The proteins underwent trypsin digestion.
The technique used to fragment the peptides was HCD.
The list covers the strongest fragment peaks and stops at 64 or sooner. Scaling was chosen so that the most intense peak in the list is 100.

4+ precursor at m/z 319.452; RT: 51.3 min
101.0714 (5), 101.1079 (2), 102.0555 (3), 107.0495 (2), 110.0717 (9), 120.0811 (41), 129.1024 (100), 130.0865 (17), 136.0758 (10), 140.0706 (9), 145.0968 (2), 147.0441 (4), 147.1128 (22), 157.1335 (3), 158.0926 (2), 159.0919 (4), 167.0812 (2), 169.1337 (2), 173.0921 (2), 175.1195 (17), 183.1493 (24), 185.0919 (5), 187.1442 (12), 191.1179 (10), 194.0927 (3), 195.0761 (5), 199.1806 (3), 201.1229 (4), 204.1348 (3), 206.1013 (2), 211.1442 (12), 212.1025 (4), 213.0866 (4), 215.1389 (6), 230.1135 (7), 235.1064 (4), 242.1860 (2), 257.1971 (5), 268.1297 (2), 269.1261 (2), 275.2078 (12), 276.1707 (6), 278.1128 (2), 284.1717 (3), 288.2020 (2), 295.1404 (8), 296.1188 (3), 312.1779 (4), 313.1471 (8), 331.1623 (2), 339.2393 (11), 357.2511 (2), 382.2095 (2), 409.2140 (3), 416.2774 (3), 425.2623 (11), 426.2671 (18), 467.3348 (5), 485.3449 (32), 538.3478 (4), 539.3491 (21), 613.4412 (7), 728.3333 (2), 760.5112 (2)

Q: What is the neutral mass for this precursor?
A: From (m/z − 1.00728) × 4 we get 1273.779 Da.

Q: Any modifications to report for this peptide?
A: Modifications to report: none.

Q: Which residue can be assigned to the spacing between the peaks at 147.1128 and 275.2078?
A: Delta = 128.0950; match: lysine (K) (residue mass 128.0950).

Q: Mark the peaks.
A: y1 +K = 147.1128; y2 +K = 275.2078; y4 +PI = 485.3449; y5 +K = 613.4412; y6 +F = 760.5112; y7^2+ +A = 416.2774; b2 +QT = 230.1135; b3 +T = 331.1623; y1-18 = 129.1024; y1-17 = 130.0865; y2-18 = 257.1971; y4-18 = 467.3348; b2-18 = 212.1025; b2-17 = 213.0866; b3-18 = 313.1471; a1 = 101.0714; internal-KPI = 339.2393; imm. K = 101.1079; imm. F = 120.0811

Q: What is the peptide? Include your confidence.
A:
* QTTLAFKPIKK (prob. 0.99)

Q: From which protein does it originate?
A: DNA topoisomerase 2-alpha (TOP2A, P11388), residues 1277 to 1287.